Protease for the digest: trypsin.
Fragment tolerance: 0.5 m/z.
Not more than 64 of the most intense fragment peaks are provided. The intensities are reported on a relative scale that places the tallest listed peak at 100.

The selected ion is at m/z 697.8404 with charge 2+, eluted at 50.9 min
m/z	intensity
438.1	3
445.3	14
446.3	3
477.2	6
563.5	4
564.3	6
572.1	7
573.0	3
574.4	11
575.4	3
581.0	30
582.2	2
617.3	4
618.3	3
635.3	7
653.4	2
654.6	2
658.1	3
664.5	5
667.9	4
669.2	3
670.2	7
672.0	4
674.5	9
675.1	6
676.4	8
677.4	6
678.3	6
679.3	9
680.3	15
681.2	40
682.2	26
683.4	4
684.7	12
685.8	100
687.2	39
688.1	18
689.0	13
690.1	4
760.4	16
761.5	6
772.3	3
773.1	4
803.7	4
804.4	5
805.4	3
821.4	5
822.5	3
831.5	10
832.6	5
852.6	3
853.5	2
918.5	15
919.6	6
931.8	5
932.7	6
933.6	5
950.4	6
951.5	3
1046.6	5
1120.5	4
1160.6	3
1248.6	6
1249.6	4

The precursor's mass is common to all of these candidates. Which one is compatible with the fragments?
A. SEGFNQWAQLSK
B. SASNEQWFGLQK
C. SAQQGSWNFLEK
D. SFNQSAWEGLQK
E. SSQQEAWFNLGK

SFNQSAWEGLQK, listed as D. The number of matched b and y ions is 2 for A, 9 for B, 3 for C, 16 for D and 2 for E.

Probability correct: 99%
Peak labels: 445.3: y4; 446.3: y4+i; 477.2: b4; 564.3: b5; 574.4: y5; 575.4: y5+i; 581.0: y10^2; 617.3: b6-18; 635.3: b6; 760.4: y6; 761.5: y6+i; 804.4: b7-17; 805.4: b7-17+i; 821.4: b7; 822.5: b7+i; 831.5: y7; 832.6: y7+i; 918.5: y8; 919.6: y8+i; 950.4: b8; 951.5: b8+i; 1046.6: y9; 1120.5: b10; 1160.6: y10; 1248.6: b11; 1249.6: b11+i